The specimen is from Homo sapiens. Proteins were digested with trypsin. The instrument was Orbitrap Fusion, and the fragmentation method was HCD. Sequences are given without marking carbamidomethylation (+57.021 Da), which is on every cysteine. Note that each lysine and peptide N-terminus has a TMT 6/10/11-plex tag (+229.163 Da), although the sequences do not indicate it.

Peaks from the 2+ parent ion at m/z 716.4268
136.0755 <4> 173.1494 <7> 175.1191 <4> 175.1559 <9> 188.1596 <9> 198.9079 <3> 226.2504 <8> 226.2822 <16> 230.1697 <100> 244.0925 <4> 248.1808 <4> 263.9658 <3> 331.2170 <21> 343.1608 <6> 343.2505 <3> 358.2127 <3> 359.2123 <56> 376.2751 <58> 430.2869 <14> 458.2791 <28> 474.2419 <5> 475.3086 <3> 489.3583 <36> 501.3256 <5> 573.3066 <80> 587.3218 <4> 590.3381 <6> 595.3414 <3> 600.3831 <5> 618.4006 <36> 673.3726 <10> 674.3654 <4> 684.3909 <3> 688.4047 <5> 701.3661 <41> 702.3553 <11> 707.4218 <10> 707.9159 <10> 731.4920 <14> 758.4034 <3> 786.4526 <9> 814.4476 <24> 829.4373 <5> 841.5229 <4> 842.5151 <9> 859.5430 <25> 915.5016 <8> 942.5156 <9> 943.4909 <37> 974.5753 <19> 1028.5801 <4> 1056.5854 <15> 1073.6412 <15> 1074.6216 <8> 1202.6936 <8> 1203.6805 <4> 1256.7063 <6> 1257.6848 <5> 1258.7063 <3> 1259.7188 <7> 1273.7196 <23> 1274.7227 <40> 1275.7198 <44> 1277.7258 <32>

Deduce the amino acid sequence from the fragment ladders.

The precursor ion at m/z 716.4268 carries charge 2+, so its neutral mass is 1430.839 Da.

y-ion series, C-terminus onward, starting at 19.018 (water plus a proton):
y1 376.2751: +357.2573 = K(+229.16)
y2 489.3583: +113.0832 = L/I
y3 618.4006: +129.0423 = E
y4 731.4920: +113.0914 = L/I
y5 859.5430: +128.0510 = Q
y6 974.5753: +115.0323 = D
y7 1073.6412: +99.0659 = V
Remaining mass between the last y ion and MH+: 358.21 = E with the terminal +229.16

b series, N-terminal residue first, counted from a proton (1.007):
b1 359.2123: +358.2050 = E with the terminal +229.16
b2 458.2791: +99.0668 = V
b3 573.3066: +115.0275 = D
b4 701.3661: +128.0595 = Q
b5 814.4476: +113.0815 = L/I
b6 943.4909: +129.0433 = E
MH+ less water exceeds the last b ion by 470.34, corresponding to a mass that would fit K(+229.16) + L/I

The matching peptide is EVDQIELK; 1430.839 Da is its calculated mass. The mass differences alone cannot distinguish L from I.

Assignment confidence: firm, 99%
Peak labels: 230.1697 tag ion, 573.3066 b3, 376.2751 y1, 359.2123 b1, 701.3661 b4, 943.4909 b6, 618.4006 y3, 489.3583 y2, 458.2791 b2, 859.5430 y5, 814.4476 b5, 331.2170 a1, 974.5753 y6, 1073.6412 y7, 430.2869 a2, 731.4920 y4, 707.9159 p-NH3^2, 673.3726 a4, 707.4218 p-H2O^2, 786.4526 a5, 842.5151 y5-NH3, 915.5016 a6, 343.1608 internal VDQ, 244.0925 internal DQ